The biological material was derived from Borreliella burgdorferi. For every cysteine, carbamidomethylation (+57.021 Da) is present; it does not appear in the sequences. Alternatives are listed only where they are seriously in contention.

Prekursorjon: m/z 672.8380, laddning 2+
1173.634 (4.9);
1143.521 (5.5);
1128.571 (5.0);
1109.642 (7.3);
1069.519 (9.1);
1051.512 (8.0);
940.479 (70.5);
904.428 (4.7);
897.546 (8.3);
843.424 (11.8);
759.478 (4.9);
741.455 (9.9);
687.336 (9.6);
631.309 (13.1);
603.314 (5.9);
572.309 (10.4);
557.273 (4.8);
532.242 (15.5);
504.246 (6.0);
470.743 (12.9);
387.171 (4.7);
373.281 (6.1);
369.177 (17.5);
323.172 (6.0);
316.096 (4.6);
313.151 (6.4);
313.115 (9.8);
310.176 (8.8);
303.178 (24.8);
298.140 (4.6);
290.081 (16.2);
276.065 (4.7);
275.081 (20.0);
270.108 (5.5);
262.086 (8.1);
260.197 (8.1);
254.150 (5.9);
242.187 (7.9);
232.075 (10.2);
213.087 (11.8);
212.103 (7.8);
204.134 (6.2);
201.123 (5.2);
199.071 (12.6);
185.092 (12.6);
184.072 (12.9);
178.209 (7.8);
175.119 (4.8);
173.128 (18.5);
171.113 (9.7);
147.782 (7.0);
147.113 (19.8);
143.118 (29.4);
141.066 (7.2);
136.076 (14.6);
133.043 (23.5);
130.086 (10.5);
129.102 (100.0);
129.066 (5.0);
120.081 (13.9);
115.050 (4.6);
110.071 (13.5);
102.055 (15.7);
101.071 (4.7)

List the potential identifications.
{"KFEISDVYTN[Deamidated]K": "99%"}

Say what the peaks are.
Imm-E	102.055
Imm-F	120.081
y1-H2O	129.102
y1-NH3	130.086
Imm-Y	136.076
y1	147.113
b5²⁺	303.178
y5²⁺	313.151
y8²⁺	470.743
y8	940.479
y9-H2O	1051.512
y9	1069.519